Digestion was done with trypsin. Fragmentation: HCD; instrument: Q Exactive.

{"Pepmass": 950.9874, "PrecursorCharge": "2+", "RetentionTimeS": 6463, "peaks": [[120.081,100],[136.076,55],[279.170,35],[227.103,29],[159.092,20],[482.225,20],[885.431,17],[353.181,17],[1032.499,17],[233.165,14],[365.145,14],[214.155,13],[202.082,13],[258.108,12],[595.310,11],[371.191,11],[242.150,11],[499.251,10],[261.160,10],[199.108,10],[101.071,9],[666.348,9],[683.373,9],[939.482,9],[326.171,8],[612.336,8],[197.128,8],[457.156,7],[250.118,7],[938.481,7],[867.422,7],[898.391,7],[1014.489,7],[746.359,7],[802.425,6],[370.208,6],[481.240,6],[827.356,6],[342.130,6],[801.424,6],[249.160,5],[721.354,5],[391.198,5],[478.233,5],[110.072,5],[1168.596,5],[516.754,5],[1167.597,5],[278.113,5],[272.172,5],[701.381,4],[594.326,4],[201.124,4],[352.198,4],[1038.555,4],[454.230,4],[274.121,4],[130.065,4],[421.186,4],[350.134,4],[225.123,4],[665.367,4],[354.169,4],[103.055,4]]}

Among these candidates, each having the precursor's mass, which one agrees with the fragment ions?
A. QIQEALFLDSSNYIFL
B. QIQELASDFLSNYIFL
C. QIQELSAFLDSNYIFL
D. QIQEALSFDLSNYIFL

Option: B; peptide: QIQELASDFLSNYIFL. Matching b and y ions: 5 for A, 8 for B, 5 for C and 6 for D.

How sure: confident, 99%
Matched peaks: 101.071 [a1]; 120.081 [immonium F]; 136.076 [immonium Y]; 201.124 [internal LS]; 202.082 [internal SN]; 214.155 [a2]; 225.123 [b2-NH3]; 242.150 [b2]; 250.118 [internal NY-CO]; 258.108 [internal QE]; 261.160 [y2-H2O]; 278.113 [internal NY]; 279.170 [y2]; 350.134 [internal SDF]; 352.198 [b3-H2O]; 353.181 [b3-NH3]; 365.145 [internal SNY]; 370.208 [b3]; 371.191 [internal IQE]; 391.198 [internal NYI]; 478.233 [internal LSNY]; 481.240 [b4-H2O]; 482.225 [b4-NH3]; 499.251 [b4]; 594.326 [b5-H2O]; 595.310 [b5-NH3]; 612.336 [b5]; 665.367 [b6-H2O]; 666.348 [b6-NH3]; 683.373 [b6]; 867.422 [b8-H2O]; 885.431 [b8]; 1014.489 [b9-H2O]; 1032.499 [b9]